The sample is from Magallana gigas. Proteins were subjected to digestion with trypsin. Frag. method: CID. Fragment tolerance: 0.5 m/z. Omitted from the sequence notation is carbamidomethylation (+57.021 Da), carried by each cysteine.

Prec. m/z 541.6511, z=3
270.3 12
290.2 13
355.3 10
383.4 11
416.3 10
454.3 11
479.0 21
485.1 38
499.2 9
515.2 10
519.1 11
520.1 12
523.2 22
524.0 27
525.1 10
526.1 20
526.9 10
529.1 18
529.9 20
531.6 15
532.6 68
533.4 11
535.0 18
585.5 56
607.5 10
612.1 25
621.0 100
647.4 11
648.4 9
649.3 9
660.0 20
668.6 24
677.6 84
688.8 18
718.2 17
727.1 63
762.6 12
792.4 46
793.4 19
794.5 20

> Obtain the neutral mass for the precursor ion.
1621.931 Da, obtained as 3 × (m/z − 1.00728).

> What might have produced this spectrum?
VAVLATVQTPFHAIR (99%)

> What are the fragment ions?
270.3 (b(3) or y(2)-18); 454.3 (b(5)); 485.1 (y(13)^3+ or y(8)^2+); 535.0 (y(9)^2+); 585.5 (y(10)^2+); 621.0 (y(11)^2+); 668.6 (b(13)^2+ or y(12)-18^2+); 677.6 (y(12)^2+); 727.1 (y(13)^2+); 762.6 (y(14)^2+)